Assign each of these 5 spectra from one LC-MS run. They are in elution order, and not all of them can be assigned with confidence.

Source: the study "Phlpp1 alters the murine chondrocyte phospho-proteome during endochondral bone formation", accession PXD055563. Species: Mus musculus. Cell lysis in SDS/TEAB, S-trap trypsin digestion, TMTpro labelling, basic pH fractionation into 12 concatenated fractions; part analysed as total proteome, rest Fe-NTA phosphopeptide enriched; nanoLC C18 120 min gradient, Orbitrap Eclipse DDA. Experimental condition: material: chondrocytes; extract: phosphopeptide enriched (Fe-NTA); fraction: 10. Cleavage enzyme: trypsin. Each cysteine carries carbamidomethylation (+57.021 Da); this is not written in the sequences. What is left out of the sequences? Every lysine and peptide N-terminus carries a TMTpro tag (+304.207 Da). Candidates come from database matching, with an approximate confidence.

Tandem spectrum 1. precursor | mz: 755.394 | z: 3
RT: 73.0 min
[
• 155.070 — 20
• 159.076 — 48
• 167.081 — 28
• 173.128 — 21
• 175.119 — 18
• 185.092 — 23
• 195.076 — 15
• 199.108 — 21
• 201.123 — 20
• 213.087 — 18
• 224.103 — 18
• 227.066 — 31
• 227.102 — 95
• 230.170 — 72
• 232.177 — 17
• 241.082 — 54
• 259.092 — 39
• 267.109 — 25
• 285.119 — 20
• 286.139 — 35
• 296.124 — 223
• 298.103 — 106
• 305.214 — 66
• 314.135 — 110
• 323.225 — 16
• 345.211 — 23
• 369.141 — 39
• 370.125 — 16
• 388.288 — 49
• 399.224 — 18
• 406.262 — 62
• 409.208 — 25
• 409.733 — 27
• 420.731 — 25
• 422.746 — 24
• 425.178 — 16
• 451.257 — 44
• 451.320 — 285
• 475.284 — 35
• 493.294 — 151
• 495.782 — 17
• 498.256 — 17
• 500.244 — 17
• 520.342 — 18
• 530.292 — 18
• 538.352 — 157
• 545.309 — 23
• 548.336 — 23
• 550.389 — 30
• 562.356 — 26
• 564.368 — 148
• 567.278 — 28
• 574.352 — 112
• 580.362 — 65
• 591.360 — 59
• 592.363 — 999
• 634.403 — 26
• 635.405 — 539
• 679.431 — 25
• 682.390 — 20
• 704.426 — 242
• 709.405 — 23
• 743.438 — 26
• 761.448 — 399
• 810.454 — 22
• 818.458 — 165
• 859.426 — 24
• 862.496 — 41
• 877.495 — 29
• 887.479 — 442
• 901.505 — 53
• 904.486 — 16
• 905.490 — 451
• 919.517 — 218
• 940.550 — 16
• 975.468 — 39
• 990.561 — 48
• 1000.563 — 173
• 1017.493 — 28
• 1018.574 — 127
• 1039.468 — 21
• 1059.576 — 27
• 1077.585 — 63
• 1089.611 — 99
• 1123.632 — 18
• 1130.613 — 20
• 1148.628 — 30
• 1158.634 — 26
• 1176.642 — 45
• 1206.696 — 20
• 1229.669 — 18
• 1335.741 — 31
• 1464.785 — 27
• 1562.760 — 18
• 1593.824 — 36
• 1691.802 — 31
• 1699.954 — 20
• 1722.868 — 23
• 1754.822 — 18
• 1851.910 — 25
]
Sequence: TSVPESIASAGTGS[+79.9663]PSK (99%)
Molecular formula: C81[13C]14H161N20[15N]4O36P; Matched intensity: 78%; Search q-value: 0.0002; Protein match: LIM and calponin homology domains-containing protein 1 (Limch1, Q3UH68); Residues: 510-526; Protein's organism: Mus musculus; Residues whose order the peaks leave open: P4-E5, G11-T12, G13-S14
Peak assignments: 159.076: int(AS) | 167.081: int(PS-H2O) | 173.128: int(SI-CO) | 185.092: int(PS) | 199.108: int(PE-CO) | 201.123: int(SI) | 227.102: int(PE) | 296.124: int(PES-H2O) | 305.214: cleaved tag | 314.135: int(PES) | 406.262: b1 | 451.320: y1 | 475.284: b2-H2O | 493.294: b2 | 495.782: y8-H3PO4^2 | 498.256: int(PESIA) | 500.244: y7-H2O^2 | 520.342: y2-H2O | 538.352: y2 | 564.368: a3 | 574.352: b3-H2O | 592.363: b3 | 635.405: y3 | 704.426: y4-H3PO4 | 761.448: y5-H3PO4 | 818.458: b5 | 859.426: y5 | 862.496: y6-H3PO4 | 877.495: a6 | 887.479: b6-H2O | 905.490: b6 | 919.517: y7-H3PO4 | 990.561: y8-H3PO4 | 1000.563: b7-H2O | 1017.493: y7 | 1018.574: b7 | 1077.585: y9-H3PO4 | 1089.611: b8 | 1148.628: y10-H3PO4 | 1158.634: b9-H2O | 1176.642: b9 | 1229.669: b10-H2O

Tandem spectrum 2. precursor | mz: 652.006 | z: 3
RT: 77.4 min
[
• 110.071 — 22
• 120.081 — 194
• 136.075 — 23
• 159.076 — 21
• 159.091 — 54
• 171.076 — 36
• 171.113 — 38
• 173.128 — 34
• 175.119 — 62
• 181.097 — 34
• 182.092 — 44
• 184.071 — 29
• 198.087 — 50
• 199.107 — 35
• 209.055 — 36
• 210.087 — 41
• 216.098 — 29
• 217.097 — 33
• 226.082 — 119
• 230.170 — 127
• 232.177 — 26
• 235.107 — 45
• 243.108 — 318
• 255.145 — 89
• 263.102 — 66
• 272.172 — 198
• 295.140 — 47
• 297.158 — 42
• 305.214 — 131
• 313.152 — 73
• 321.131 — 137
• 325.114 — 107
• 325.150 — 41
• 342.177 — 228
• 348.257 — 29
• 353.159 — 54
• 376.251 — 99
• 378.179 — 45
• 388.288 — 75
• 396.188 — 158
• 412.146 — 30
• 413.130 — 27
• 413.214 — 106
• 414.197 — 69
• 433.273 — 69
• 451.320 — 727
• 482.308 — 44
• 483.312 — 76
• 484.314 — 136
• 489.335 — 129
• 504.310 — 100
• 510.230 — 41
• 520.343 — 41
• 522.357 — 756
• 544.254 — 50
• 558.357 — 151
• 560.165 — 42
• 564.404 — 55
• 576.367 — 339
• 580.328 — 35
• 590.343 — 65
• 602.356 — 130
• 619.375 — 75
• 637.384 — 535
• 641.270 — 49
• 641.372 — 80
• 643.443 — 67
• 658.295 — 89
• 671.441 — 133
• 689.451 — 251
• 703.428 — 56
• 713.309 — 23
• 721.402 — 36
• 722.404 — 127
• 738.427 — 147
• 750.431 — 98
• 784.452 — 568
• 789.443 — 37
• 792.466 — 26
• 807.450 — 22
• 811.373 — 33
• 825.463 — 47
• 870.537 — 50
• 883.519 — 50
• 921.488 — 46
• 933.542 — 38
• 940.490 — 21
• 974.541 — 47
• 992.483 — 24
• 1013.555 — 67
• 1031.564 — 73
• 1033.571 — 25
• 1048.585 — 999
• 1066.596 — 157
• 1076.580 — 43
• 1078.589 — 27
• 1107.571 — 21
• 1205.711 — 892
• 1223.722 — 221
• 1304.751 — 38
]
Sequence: ALSLSS[+79.9663]ADSTDAK (50%) or ALSLS[+79.9663]SADSTDAK (50%)
Too few site-determining ions to place the modification firmly.
Protein match: Protein PRRC2B (Prrc2b, Q7TPM1); Residues: 413-425; Protein's organism: Mus musculus
Peak assignments (top candidate): 305.214: cleaved tag | 348.257: a1 | 376.251: b1 | 451.320: y1 | 489.335: b2 | 522.357: y2 | 558.357: b3-H2O | 576.367: b3 | 619.375: y3-H2O | 637.384: y3 | 671.441: b4-H2O | 689.451: b4 | 721.402: y4-NH3 | 738.427: y4 | 807.450: y5-H2O | 825.463: y5 | 940.490: y6 | 1031.564: b8-H3PO4

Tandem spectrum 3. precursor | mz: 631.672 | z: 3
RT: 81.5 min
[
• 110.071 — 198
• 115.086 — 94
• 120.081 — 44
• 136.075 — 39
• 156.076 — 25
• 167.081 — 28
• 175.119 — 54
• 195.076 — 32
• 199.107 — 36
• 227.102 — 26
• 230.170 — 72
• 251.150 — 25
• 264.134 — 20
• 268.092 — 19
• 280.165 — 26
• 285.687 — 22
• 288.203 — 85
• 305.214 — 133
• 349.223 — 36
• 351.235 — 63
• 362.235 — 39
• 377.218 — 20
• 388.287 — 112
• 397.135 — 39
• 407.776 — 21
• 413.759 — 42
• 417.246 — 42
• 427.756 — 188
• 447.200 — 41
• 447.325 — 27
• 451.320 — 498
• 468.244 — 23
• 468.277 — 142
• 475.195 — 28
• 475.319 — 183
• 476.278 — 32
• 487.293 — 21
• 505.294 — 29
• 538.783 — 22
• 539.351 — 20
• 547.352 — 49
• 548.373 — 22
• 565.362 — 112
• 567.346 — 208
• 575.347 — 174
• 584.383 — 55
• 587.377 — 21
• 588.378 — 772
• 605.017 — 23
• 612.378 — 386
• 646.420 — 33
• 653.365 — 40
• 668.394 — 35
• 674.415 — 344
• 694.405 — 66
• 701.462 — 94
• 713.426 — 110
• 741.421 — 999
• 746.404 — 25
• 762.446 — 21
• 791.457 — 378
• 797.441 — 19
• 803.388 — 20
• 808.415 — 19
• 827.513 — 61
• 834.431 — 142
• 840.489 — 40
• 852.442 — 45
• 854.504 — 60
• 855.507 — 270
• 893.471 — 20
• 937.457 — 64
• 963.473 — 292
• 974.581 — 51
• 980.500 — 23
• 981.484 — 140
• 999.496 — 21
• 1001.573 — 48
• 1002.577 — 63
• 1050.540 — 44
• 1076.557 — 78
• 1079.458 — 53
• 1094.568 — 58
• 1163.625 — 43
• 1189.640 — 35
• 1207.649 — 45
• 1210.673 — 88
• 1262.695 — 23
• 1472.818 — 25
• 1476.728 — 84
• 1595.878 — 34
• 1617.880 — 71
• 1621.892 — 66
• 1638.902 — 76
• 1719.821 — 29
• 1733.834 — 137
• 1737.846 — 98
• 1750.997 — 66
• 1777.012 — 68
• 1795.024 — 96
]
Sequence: YVTS[+79.9663]DELLHK (98%)
Molecular formula: C70[13C]14H136N15[15N]4O27P; Matched intensity: 27%; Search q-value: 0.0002; Protein match: Prickle-like protein 2 (Prickle2, Q80Y24); Residues: 804-813; Protein's organism: Mus musculus; Residues whose order the peaks leave open: S4-E6
Peak assignments: 110.071: immonium H | 136.075: immonium Y | 305.214: cleaved tag | 351.235: y3^2 | 407.776: y4^2 | 451.320: y1 | 468.277: b1 | 539.351: a2 | 567.346: b2 | 588.378: y2 | 668.394: b3 | 701.462: y3 | 852.442: b5-H3PO4 | 981.484: b6-H3PO4 | 1079.458: b6 | 1094.568: b7-H3PO4 | 1207.649: b8-H3PO4
Further peaks fit a co-eluting peptide: GIHELFVPENK (3+, m/z 631.04): 475.319: b2 | 565.362: y2 | 612.378: b3 | 694.405: y3 | 741.421: b4 | 791.457: y4 | 854.504: b5 | 1001.573: b6

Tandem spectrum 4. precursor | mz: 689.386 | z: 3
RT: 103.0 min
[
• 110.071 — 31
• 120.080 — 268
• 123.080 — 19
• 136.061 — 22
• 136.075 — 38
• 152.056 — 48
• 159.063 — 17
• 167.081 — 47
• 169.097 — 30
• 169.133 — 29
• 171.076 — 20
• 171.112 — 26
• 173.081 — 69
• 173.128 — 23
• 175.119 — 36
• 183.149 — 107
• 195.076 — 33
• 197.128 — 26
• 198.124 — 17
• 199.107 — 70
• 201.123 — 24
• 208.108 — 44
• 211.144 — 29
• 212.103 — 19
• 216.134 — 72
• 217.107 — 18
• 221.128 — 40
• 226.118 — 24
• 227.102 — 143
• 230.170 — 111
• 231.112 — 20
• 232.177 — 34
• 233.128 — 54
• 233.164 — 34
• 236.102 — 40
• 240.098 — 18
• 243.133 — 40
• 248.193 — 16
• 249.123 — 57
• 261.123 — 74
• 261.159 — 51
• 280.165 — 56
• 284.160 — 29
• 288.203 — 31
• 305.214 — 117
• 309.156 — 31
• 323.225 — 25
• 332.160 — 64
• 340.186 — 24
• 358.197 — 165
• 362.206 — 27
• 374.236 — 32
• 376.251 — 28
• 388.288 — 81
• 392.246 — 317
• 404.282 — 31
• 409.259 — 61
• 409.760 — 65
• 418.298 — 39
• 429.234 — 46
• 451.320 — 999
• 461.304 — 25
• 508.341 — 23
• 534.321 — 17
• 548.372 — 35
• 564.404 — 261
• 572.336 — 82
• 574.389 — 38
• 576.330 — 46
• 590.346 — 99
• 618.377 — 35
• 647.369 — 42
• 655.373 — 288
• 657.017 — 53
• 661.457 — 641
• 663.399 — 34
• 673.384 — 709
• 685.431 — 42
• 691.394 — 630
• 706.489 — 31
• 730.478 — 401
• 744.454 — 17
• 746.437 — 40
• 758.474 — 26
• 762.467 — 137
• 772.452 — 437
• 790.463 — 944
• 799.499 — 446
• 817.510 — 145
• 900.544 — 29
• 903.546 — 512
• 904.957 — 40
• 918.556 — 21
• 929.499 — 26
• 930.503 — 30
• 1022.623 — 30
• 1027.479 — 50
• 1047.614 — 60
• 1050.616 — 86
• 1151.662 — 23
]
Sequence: SPTTVLFTSS[+79.9663]PIK (95%)
Molecular formula: C79[13C]14H155N16[15N]4O29P; Matched intensity: 69%; Protein match: DNA-binding protein RFX7 (Rfx7, F8VPJ6); Residues: 446-458; Protein's organism: Mus musculus; Residues whose order the peaks leave open: P2-T3, S9-S10
Peak assignments: 120.080: immonium F | 171.112: int(PT-CO) | 173.128: int(TV-CO) | 183.149: int(PI-CO) | 199.107: int(PT) | 201.123: int(TV) | 211.144: int(PI) | 221.128: int(FT-CO) | 231.112: int(FT-H2O) | 233.164: int(LF-CO) | 249.123: int(FT) | 261.159: int(LF) | 305.214: cleaved tag | 362.206: int(LFT) | 392.246: b1 | 409.259: y5-H3PO4^2 | 451.320: y1 | 461.304: a2 | 564.404: y2 | 572.336: b3-H2O | 590.346: b3 | 661.457: y3 | 663.399: a4 | 673.384: b4-H2O | 691.394: b4 | 730.478: y4-H3PO4 | 762.467: a5 | 772.452: b5-H2O | 790.463: b5 | 817.510: y5-H3PO4 | 903.546: b6 | 918.556: y6-H3PO4 | 1022.623: a7 | 1050.616: b7 | 1151.662: b8

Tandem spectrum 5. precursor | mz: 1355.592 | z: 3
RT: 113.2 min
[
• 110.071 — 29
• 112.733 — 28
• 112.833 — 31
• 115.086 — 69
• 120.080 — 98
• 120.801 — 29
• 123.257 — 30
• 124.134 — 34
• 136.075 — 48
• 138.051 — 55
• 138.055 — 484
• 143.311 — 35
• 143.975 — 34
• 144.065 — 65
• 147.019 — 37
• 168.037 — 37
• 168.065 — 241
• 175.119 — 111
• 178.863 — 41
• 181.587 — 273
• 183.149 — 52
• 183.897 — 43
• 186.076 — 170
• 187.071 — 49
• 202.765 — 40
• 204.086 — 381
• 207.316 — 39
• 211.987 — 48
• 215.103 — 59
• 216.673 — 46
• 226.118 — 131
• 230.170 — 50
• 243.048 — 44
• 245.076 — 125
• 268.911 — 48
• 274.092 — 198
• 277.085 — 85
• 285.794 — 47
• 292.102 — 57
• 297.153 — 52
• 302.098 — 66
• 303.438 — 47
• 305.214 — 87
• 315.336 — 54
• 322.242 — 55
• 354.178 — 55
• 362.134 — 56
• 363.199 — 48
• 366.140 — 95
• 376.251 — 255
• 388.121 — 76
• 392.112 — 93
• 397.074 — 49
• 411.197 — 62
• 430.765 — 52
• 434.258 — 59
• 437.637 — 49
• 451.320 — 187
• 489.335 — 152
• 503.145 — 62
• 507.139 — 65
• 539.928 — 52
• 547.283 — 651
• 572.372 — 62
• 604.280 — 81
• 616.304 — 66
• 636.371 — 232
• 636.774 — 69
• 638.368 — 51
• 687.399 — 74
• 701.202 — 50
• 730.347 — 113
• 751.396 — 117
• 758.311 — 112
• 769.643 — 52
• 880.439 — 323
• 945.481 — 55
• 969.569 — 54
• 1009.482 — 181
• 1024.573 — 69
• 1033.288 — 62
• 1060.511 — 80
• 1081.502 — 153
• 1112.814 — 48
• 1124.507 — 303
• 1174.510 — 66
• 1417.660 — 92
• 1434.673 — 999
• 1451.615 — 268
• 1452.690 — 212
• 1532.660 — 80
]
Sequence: ALM[+15.9949]DEEDM[+15.9949]EDVVDADEYLIPQQGFFNS[+79.9663]PSTSR (90%)
Molecular formula: C164[13C]7H260N39[15N]2O67PS2; Matched intensity: 49%; Protein match: Epidermal growth factor receptor (Egfr, Q01279); Residues: 1002-1033; Protein's organism: Mus musculus; Residues whose order the peaks leave open: M8-I19, P20-S27, P28-S29, T30-S31
Peak assignments: 120.080: immonium F | 136.075: immonium Y | 175.119: y1 | 302.098: int(DAD) | 305.214: cleaved tag | 354.178: int(PQQ) | 363.199: y3 | 376.251: b1 | 392.112: int(M[+15.9949]DE) | 411.197: int(PQQG) | 489.335: b2 | 507.139: int(DM[+15.9949]ED) | 547.283: y5 | 572.372: b3-CH4SO | 616.304: y6-H3PO4 | 636.371: b3 | 687.399: b4-CH4SO | 730.347: y7-H3PO4 | 751.396: b4 | 758.311: y13-NH3^2 | 880.439: b5 | 945.481: b6-CH4SO | 1009.482: b6 | 1060.511: b7-CH4SO | 1081.502: y10-H3PO4 | 1124.507: b7 | 1434.673: y13-H3PO4 | 1451.615: b10-CH4SO | 1532.660: y13